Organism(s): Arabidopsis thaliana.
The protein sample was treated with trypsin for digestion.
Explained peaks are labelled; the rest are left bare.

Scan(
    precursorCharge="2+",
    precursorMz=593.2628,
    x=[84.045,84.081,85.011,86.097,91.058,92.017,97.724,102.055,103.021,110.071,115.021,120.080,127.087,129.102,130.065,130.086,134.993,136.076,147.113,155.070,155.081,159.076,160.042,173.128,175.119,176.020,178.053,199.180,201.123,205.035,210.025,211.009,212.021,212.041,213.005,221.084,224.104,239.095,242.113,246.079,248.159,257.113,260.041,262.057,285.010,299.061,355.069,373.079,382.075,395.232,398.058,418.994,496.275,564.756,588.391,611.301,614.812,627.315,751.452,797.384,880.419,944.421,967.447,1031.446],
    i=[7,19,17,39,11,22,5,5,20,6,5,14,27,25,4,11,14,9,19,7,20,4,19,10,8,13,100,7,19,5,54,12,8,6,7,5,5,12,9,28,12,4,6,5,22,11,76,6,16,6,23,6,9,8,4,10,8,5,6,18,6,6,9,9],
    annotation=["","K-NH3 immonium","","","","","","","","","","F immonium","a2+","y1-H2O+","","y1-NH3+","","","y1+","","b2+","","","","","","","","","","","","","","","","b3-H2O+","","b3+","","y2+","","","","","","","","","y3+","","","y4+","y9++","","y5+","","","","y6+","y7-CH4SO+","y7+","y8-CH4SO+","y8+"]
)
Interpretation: GPSM[Oxidation]WDTFTK
Estimated probability: 0.90
Chemical formula: C53H76N12O17S
Error: -5.2 ppm
Bonds covered: 9 of 9
Precursor neutral mass: 1184.511 Da
Residues the ladder does not order: none